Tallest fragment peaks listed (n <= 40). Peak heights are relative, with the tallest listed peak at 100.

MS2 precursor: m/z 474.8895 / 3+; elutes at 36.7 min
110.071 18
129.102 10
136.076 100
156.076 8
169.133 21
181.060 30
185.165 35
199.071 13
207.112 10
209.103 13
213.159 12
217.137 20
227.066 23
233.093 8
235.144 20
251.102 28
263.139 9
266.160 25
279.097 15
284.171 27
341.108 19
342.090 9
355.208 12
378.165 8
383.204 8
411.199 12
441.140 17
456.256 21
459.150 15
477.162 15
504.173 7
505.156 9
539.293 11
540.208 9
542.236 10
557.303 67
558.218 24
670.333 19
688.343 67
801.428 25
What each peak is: 284.171 (y2 +HK), 355.208 (y3 +A), 456.256 (y4 +T), 557.303 (y5 +T), 688.343 (y6 +M), 801.428 (y7 +I), 129.102 (y1-H2O), 266.160 (y2-H2O), 539.293 (y5-H2O), 670.333 (y6-H2O), 227.066 (b2-H2O), 342.090 (b3-H2O), 505.156 (b4-H2O), 185.165 (int. VI-CO), 209.103 (int. AH), 213.159 (int. VI), 233.093 (int. MT), 235.144 (int. YV-CO), 251.102 (int. N(deam)Y-CO), 263.139 (int. YV), 279.097 (int. N(deam)Y), 378.165 (int. N(deam)YV), 411.199 (int. TTAH), 110.071 (immonium H), 136.076 (immonium Y)
Possible peptides:
  EDN(deam)YVIMTTAHK (confidence 0.95)
Precursor mass error: -2.1 ppm
Matched intensity: 73%
Protein match: Endoplasmic reticulum lectin 1 (ERLEC1, Q96DZ1)
Species: Homo sapiens
Observed mass: 1421.647 Da
Stretches of unproven order: E1-V5, H11-K12

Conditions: The sample was obtained from Homo sapiens. The enzyme used for digestion was trypsin. The data were collected using HCD fragmentation.